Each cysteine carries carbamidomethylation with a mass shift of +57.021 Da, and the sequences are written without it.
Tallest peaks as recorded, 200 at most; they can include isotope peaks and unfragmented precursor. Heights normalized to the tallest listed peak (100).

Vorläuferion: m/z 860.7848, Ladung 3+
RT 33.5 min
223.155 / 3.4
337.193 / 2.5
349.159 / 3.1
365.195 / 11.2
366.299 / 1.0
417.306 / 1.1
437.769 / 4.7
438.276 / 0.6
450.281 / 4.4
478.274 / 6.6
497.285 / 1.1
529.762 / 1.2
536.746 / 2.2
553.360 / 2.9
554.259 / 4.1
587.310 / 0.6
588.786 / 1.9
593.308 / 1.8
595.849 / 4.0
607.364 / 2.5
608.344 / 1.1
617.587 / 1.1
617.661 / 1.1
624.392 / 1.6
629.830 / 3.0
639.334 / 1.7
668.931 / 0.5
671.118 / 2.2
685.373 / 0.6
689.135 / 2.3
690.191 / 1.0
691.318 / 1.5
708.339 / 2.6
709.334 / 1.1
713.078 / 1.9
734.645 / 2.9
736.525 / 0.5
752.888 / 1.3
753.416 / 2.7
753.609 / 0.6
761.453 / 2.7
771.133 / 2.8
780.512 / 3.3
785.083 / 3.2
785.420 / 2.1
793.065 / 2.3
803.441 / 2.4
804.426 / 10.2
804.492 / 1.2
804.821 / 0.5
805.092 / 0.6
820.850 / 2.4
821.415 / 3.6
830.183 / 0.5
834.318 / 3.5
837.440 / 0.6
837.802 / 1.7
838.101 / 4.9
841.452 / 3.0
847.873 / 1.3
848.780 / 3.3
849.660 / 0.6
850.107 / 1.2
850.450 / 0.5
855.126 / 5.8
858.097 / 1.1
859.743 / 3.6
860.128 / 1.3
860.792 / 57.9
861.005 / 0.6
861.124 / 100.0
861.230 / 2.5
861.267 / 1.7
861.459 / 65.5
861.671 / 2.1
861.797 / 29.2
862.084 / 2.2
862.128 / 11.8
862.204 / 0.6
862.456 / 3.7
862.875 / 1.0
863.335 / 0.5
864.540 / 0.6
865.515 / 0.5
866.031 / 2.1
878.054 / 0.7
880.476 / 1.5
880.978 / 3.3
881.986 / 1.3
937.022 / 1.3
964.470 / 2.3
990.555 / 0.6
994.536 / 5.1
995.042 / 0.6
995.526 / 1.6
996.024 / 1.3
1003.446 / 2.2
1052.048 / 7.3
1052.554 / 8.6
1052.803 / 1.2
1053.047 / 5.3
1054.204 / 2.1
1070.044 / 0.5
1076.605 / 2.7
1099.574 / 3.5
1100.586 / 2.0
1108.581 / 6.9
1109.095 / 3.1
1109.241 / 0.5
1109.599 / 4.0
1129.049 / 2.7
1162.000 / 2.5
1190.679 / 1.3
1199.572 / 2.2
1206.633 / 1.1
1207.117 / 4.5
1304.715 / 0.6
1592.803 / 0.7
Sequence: AVGHLDDLPGTLSDLSDLHAHKLR
Assignment confidence: 99%
Alternatives: -
PTMs: none
Calculated monoisotopic mass: 2579.3456 Da
Error: -5.0 ppm
Intensity explained: 68%
Bonds covered: 13 of 23
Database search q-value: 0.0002
Measured neutral mass: 2579.333 Da
Matched peaks:
m/z 365.20: b4
m/z 437.77: y7++
m/z 450.28: a5
m/z 478.27: b5
m/z 529.76: b11-H2O++
m/z 553.36: y4
m/z 593.31: b6
m/z 607.36: y5-NH3
m/z 624.39: y5
m/z 629.83: b13-H2O++
m/z 708.34: b7
m/z 752.89: b15++
m/z 761.45: y6
m/z 785.08: y21+++
m/z 785.42: y21+++ M+1
m/z 803.44: y14++
m/z 821.42: b8
m/z 855.13: p-NH3+++
m/z 860.79: p+++
m/z 861.12: p+++ M+1
m/z 861.46: p+++ M+2
m/z 861.80: p+++ M+3
m/z 880.48: y16++
m/z 937.02: y17++
m/z 994.54: y18++
m/z 995.04: y18++ M+1
m/z 1052.05: y19++
m/z 1052.55: y19++ M+1
m/z 1053.05: y19++ M+2
m/z 1076.61: y9
m/z 1099.57: y20-H2O++
m/z 1108.58: y20++
m/z 1304.72: y11

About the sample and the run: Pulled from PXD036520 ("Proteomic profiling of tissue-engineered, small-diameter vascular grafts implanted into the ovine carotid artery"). Species sampled: Ovis aries. Proteomic profiling of biodegradable small-diameter tissue-engineered vascular grafts explanted from the sheep carotid artery after long-term implantation, to find molecular signatures of graft remodelling or failure. Grafts are compared with intact contralateral carotid arteries from the same animals. Protease for the digest: trypsin. Mass spectrometer used: timsTOF Pro.